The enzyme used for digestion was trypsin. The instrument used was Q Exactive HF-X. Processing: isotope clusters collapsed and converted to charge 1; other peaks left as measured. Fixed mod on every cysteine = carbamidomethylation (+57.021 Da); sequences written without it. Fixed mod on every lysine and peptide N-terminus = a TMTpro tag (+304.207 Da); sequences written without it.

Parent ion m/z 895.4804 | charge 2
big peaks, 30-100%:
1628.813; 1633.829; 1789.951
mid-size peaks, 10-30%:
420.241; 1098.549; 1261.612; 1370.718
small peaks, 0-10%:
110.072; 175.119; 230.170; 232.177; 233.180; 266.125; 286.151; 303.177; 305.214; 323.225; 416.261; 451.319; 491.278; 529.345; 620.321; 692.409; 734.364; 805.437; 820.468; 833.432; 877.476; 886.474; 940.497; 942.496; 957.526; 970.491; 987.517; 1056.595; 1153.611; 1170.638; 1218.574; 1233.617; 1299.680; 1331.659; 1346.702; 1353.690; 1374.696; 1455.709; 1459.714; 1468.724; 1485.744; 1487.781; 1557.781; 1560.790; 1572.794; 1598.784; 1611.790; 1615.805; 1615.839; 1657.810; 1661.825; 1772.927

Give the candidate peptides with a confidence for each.
1. DAENVHQYLLQR (99%)

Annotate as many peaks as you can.
- 1789.95: p
- 1370.72: y11
- 420.24: b1
- 1098.55: b7
- 1261.61: b8
- 175.12: y1
- 957.53: y7
- 1170.64: y9
- 833.43: b5
- 970.49: b6
- 1374.70: b9
- 734.36: b4
- 820.47: y6
- 692.41: y5
- 620.32: b3
- 1056.60: y8
- 1487.78: b10
- 110.07: immonium H
- 1299.68: y10
- 529.35: y4
- 416.26: y3
- 491.28: b2
- 303.18: y2
- 805.44: a5
- 886.47: p-H2O 2+
- 1233.62: a8
- 305.21: cleaved tag
- 1353.69: y11-NH3
- 286.15: y2-NH3
- 1346.70: a9
- 1153.61: y9-NH3
- 940.50: y7-NH3
- 1615.84: b11
- 942.50: a6